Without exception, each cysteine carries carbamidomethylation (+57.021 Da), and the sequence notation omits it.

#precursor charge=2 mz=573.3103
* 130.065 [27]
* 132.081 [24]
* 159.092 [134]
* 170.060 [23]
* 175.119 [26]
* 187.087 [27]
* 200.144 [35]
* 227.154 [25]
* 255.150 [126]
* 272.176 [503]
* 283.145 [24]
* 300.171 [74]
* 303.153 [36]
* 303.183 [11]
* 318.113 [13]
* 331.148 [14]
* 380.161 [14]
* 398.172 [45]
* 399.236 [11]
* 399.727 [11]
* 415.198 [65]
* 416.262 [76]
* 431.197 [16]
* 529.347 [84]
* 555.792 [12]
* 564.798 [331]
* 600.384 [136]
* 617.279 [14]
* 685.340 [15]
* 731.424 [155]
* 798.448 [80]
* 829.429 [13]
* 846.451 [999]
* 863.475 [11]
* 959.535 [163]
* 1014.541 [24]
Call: WIDMAILQR (confidence 99%)
Elemental formula: C52H84N14O13S | Mass error: -0.2 ppm | Explained intensity: 83% | Cleavages seen: 7 of 8
What each peak is:
y1 +R	175.119
y3 +LQ	416.262
y4 +I	529.347
y5 +A	600.384
y6 +M	731.424
y7 +D	846.451
y8 +I	959.535
b2 +WI	300.171
b3 +D	415.198
b5 +MA	617.279
y3-NH3	399.236
y7-NH3	829.429
a2	272.176
precursor-NH3²⁺	564.798
int(DMA)	318.113
int(IDMA)	431.197
Imm-W	159.092

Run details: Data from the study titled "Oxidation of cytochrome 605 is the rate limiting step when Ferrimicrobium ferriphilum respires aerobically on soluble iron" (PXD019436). Species of origin: Ferrimicrobium acidiphilum DSM 19497. The sample: run type: fraction series; strain: DSM 19497; material: cells; fraction: basic reverse phase fraction 03. The digestion used trypsin. Acquisition: HCD on Orbitrap Fusion.